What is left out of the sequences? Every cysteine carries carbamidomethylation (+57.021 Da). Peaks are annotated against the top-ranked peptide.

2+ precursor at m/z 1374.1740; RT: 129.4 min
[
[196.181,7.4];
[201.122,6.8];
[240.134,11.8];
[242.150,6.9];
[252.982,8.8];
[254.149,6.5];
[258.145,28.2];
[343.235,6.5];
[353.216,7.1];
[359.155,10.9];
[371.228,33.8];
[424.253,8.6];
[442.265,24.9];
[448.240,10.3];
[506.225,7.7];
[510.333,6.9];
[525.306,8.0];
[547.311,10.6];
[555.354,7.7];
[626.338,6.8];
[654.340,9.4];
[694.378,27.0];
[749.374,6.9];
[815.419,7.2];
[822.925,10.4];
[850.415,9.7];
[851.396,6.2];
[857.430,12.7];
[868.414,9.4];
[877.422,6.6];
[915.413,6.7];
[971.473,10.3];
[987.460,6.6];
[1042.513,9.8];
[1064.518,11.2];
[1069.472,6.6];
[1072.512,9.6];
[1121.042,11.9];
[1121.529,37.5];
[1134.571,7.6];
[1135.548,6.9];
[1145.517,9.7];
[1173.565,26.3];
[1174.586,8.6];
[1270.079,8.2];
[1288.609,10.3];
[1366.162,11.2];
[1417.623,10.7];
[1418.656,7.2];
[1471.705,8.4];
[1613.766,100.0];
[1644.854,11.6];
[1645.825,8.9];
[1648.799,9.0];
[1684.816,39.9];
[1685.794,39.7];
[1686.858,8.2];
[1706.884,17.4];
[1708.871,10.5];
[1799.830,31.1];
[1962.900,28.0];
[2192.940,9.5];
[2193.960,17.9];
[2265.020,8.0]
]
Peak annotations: 448.240: y4; 547.311: y5 +V; 694.378: y6 +F; 857.430: y7 +Y; 971.473: y8 +N; 1072.512: y9 +T; 1173.565: y10 +T; 1288.609: y11 +D; 1417.623: y12 +E; 1613.766: y14 +PV; 1684.816: y15 +A; 1799.830: y16 +D; 1962.900: y17 +Y; 201.122: b2 +LS; 258.145: b3 +G; 371.228: b4 +L; 555.354: b6 +LA; 1134.571: b11; 240.134: b3-18; 353.216: b4-18; 343.235: a4
Top hit: LSGLLATEYDAPVEDTTNYFVDSVK [fairly confident] or LSGLALTEYDAPVEDTTNYFVDSVK [doubtful]
The peaks leave doubt about the order of one residue pair.
Modified residues: none
Calculated mass: 2746.3225 Da
Mass error: +4.0 ppm
Bonds covered: 17 of 24
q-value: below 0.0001
Observed mass: 2746.333 Da

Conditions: Sample species: Nematostella vectensis. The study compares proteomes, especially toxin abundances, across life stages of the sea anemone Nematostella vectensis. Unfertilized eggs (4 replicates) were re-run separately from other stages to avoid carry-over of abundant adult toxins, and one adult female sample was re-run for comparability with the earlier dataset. Proteins were cut into peptides with trypsin. Data were collected with HCD fragmentation on Q Exactive.